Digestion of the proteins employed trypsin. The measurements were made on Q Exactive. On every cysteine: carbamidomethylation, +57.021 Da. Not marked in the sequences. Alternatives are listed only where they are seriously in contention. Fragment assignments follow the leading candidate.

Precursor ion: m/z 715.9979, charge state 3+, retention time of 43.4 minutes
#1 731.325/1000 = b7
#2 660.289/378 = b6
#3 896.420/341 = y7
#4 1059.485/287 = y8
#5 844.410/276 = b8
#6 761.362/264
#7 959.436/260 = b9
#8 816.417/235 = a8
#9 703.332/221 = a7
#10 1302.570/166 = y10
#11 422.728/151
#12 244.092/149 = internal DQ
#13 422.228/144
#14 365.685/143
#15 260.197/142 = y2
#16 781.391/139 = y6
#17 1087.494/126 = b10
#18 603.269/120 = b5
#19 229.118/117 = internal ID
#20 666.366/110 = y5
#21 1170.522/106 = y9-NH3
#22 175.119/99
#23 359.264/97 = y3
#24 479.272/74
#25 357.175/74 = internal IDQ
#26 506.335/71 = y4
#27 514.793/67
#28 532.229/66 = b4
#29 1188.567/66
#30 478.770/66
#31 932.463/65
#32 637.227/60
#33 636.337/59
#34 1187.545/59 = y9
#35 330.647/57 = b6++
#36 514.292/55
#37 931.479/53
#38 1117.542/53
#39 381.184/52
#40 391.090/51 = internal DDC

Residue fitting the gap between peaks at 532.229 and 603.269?
The match is alanine (A): gap 71.040, residue mass 71.037.

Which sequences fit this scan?
RCNTAGAIDQYDDCFVLK
Reliability: 99%

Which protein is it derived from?
Metalloprotease (FRAAL5601, Q0RE77), residues 78 to 95.

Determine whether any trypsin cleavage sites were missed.
1, on the C-terminal side of R1.

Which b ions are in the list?
b4, b5, b6, b7, b8, b9 and b10.